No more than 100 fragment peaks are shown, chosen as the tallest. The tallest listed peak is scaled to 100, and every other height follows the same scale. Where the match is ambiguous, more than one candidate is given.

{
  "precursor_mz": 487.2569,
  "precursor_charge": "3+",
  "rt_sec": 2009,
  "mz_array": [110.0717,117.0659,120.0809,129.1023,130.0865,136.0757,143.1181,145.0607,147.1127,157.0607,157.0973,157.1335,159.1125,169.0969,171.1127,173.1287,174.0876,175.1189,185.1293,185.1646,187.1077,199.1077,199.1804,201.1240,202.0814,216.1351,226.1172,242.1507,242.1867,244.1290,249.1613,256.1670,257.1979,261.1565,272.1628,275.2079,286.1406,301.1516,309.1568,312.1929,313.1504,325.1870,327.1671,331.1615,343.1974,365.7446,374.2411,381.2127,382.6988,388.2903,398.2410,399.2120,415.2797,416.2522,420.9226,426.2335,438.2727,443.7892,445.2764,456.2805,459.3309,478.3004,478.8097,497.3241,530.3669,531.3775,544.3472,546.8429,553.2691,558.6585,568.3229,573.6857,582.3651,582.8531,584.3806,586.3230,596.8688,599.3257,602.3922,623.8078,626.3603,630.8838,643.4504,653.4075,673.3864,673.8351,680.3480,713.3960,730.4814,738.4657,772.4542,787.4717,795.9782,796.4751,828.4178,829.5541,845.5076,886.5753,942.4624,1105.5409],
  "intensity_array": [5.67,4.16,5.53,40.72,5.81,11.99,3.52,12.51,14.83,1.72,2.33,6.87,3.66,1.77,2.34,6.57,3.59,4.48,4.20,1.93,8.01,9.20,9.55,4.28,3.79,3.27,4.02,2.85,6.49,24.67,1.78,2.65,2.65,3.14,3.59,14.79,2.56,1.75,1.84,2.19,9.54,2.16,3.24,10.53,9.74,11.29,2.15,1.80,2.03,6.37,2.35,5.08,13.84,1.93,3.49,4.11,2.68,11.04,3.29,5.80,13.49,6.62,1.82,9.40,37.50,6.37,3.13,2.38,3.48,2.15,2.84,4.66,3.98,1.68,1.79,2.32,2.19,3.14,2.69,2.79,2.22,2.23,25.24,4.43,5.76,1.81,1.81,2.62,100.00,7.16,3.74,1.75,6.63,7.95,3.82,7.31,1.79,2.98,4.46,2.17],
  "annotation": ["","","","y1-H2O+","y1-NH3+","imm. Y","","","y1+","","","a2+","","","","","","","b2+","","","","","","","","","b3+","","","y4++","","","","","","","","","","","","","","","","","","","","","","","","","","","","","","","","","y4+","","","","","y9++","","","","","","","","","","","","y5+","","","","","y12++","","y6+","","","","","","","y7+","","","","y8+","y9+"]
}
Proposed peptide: IAGLYNDSEPPRK [probable, 90%]
PTMs: none
Chemical formula: C64H102N18O21
Calculated mass: 1458.7467 Da
Precursor error: +1.5 ppm
Share of listed intensity explained: 18%
Bonds covered: 10 of 12
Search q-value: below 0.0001
Protein's organism: Mus musculus
Precursor neutral mass: 1458.749 Da
Order not fixed by the main ion series: P10-R12
Probable second peptide in the scan: SGVSLAALKK (2+, m/z 487.31): b2+ 145.0607, b3+ 244.1290, y2+ 275.2079, b4+ 331.1615, y3+ 388.2903, y4+ 459.3309, y5+ 530.3669, b7+ 586.3230, y6+ 643.4504, y7+ 730.4814, y8+ 829.5541, y9+ 886.5753

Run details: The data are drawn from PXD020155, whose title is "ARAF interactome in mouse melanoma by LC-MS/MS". organism=Mus musculus. Sample details: strain: NRAS-mutated mouse melanoma cells; material: cultured melanoma cells; medium: HAM F-12 with 10% fetal bovine serum; extract: anti-ARAF immunoprecipitation, on-bead tryptic digest. Proteins were proteolysed with trypsin. Data were collected with HCD fragmentation on Q Exactive HF-X.